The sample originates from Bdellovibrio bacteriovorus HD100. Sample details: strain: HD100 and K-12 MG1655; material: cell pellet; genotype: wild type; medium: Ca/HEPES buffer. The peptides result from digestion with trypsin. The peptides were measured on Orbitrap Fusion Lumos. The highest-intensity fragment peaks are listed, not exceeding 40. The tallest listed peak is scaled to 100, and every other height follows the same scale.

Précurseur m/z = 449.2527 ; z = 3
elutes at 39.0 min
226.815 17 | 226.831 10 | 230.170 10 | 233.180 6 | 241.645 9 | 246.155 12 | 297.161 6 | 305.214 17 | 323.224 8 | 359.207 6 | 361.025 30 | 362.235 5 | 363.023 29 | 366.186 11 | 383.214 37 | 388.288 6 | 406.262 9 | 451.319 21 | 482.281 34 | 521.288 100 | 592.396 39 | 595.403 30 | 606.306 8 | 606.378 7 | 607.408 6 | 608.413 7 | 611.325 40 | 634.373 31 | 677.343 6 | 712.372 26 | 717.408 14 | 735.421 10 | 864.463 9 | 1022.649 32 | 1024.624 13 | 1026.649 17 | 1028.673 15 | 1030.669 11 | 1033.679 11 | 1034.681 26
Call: (tmtpro)-TDLTEVHAR
Confidence in the match: 0.99
Elemental formula: C51[13C]7H97N15[15N]2O19
Theoretical neutral mass: 1344.7322 Da
Precursor mass error: +3.0 ppm
Matched intensity: 50%
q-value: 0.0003
Protein: Homoserine kinase (thrB, Q6MLG6)
Residues: 120-128
Precursor neutral mass: 1344.736 Da
Order not fixed by the main ion series: A8-R9
Fragment assignments:
mz,ion
241.645,y4^2+
246.155,y2
297.161,y5-18^2+
305.214,cleaved tag
366.186,y3-17
383.214,y3
406.262,b1
482.281,y4
521.288,b2
606.378,a3
611.325,y5
634.373,b3
712.372,y6
717.408,b4-18
735.421,b4
864.463,b5